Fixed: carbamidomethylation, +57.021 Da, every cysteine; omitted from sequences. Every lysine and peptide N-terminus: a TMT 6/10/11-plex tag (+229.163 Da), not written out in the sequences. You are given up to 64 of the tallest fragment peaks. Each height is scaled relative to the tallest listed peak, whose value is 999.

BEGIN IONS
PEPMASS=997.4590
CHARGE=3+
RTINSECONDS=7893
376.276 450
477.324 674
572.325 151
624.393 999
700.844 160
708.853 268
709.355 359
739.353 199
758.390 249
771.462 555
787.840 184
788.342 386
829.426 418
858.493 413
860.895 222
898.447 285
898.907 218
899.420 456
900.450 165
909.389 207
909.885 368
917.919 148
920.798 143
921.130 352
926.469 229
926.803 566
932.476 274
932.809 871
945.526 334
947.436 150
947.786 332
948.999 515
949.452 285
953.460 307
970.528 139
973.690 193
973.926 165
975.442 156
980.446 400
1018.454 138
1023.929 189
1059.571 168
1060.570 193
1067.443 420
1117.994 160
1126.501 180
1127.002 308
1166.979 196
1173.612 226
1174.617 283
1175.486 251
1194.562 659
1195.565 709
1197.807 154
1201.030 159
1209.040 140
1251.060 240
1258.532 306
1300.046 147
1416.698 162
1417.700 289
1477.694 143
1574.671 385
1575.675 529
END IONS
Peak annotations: [(376.276, "y1+ +K"), (477.324, "y2+ +T"), (624.393, "y3+ +F"), (771.462, "y4+ +F"), (858.493, "y5+ +S"), (945.526, "y6+ +S"), (1059.571, "y7+ +N"), (1173.612, "y8+ +N"), (1416.698, "y10+ +NE"), (708.853, "y10++"), (898.907, "y13++ +S(+79.97)NV"), (572.325, "b3+ +DNL"), (758.390, "b5+ +GE"), (829.426, "b6+ +A"), (1194.562, "b9+ +S(+79.97)VV"), (1574.671, "b12+ +S(+79.97)NV"), (1201.030, "y19-H2O++"), (898.447, "b7-H3PO4+"), (709.355, "y10++ isotope"), (1060.570, "y7+ isotope"), (1174.617, "y8+ isotope"), (1195.565, "b9+ isotope"), (1575.675, "b12+ isotope")]
Candidate sequences: {"DNLGEAS(+79.97)VVS(+79.97)NVNENNSSFFTK": 0.99}
Mods: phosphorylation on S7 and phosphorylation on S10 | Molecular formula: C116[13C]8H196N30[15N]2O49P2 | Calculated mass: 2989.3513 Da | Error: +1.3 ppm | Explained intensity: 45% | Bond coverage: 13 of 21 | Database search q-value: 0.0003 | Measured neutral mass: 2989.355 Da

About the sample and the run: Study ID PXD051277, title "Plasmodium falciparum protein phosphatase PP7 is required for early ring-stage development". The biological material was derived from Plasmodium falciparum 3D7. Cleavage enzyme: trypsin. Spectra were acquired by CID fragmentation; the instrument was Orbitrap Eclipse.